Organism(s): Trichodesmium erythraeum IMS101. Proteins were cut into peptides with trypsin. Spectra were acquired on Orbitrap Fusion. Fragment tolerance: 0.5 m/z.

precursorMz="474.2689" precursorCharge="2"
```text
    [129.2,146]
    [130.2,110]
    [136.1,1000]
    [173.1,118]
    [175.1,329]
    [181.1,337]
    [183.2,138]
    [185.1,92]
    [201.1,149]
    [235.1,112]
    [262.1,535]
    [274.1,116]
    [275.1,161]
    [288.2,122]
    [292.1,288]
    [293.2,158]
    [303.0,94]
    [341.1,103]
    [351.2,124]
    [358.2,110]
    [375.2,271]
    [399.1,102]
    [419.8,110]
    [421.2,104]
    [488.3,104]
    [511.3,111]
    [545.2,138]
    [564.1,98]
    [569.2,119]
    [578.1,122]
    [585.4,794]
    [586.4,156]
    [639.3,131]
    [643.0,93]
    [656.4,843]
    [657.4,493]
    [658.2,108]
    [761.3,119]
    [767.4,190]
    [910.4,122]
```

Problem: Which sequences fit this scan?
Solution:
1. YQAPLTVR, probability 0.99

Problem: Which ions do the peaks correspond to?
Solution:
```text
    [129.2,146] ?
    [130.2,110] ?
    [136.1,1000] ?
    [173.1,118] ?
    [175.1,329] y1
    [181.1,337] ?
    [183.2,138] ?
    [185.1,92] ?
    [201.1,149] ?
    [235.1,112] ?
    [262.1,535] ?
    [274.1,116] b2-H2O or y2
    [275.1,161] b2-NH3
    [288.2,122] ?
    [292.1,288] b2
    [293.2,158] ?
    [303.0,94] ?
    [341.1,103] ?
    [351.2,124] ?
    [358.2,110] y3-NH3
    [375.2,271] y3
    [399.1,102] ?
    [419.8,110] ?
    [421.2,104] ?
    [488.3,104] y4
    [511.3,111] ?
    [545.2,138] ?
    [564.1,98] ?
    [569.2,119] ?
    [578.1,122] ?
    [585.4,794] y5
    [586.4,156] y5 M+1
    [639.3,131] y6-NH3
    [643.0,93] ?
    [656.4,843] y6
    [657.4,493] ?
    [658.2,108] ?
    [761.3,119] ?
    [767.4,190] ?
    [910.4,122] ?
```